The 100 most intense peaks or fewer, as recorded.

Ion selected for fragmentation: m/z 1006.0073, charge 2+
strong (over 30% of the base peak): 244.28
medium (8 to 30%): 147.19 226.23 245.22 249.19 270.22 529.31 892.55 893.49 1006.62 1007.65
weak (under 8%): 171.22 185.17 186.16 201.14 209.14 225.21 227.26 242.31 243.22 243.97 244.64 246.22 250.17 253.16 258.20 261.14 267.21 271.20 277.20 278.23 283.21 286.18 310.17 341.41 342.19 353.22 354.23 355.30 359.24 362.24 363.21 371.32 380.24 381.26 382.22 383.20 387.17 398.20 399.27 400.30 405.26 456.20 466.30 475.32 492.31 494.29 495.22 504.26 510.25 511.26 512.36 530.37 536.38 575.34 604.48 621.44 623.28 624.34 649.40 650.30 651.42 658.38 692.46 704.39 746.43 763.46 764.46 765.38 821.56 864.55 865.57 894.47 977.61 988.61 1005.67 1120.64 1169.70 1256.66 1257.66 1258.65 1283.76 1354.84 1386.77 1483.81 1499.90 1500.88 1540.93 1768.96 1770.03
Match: IGVIEHDGAIYNAEGIDPK, 99%
Modifications: none
Theoretical neutral mass: 2010.0058 Da
Error: -2.9 ppm
Backbone bonds with an ion: 12 of 18
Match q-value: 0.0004
Source protein: glutamate dehydrogenase [NAD(P)(+)] (409253, A0A7M7ILW7)
Residues: 323-341
Protein's organism: Apis mellifera
Residues the ladder does not order: I1-G2, I4-E5, I10-A13, G15-I16
Annotation: y(1) 147.19; y(2) 244.28; y(3) 359.24; y(5) 529.31; y(6) 658.38; y(14) 1499.90; b(2) 171.22; b(3) 270.22; b(6) 649.40; b(7) 764.46; b(8) 821.56; b(9) 892.55; y(2)-H2O 226.23; y(3)-NH3 342.19; b(7)-H2O 746.43; a(3) 242.31; a(4) 355.30; a(6) 621.44; a(9) 864.55; a(10) 977.61; y(5) M+1 530.37; b(7) M+1 765.38; b(9) M+1 893.49; y(14) M+1 1500.88

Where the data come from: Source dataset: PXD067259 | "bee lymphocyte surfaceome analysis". Organism of origin: Apis mellifera. The study maps the cell surface proteome (surfaceome) of honey bee hemocytes to catalogue proteins that mediate immune cell interactions. Hemocytes were shaved with trypsin to release surface peptides, which were analysed by shotgun proteomics alongside transcriptomics. Sample conditions: material: hemocytes; extract: cell-surface tryptic shaving peptides. The digesting enzyme was trypsin. Fragmentation: HCD; instrument: Orbitrap Exploris 240. Fragments were measured at unit resolution, so match them within 0.5 m/z.